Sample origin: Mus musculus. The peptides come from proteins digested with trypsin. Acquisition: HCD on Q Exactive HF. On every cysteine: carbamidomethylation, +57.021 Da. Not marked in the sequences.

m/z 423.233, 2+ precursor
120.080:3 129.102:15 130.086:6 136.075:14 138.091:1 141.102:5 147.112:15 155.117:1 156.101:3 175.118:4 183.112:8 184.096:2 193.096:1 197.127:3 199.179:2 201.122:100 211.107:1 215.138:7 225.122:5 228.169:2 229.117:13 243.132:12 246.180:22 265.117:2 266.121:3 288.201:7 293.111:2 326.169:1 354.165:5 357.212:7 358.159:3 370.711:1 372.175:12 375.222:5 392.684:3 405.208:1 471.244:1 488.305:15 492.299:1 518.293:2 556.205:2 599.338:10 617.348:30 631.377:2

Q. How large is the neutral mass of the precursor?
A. The neutral mass is 844.451 Da, from (m/z − 1.00728) × 2.

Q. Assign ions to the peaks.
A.
147.112: y1
246.180: y2
375.222: y3
488.305: y4
617.348: y5
229.117: b2
358.159: b3
471.244: b4
129.102: y1-H2O
130.086: y1-NH3
228.169: y2-H2O
357.212: y3-H2O
599.338: y5-H2O
211.107: b2-H2O
201.122: a2
215.138: int. LE-CO
225.122: int. LE-H2O
243.132: int. LE
354.165: int. ELE-H2O
372.175: int. ELE

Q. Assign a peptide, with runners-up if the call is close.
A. DLELEVK (prob. 99%)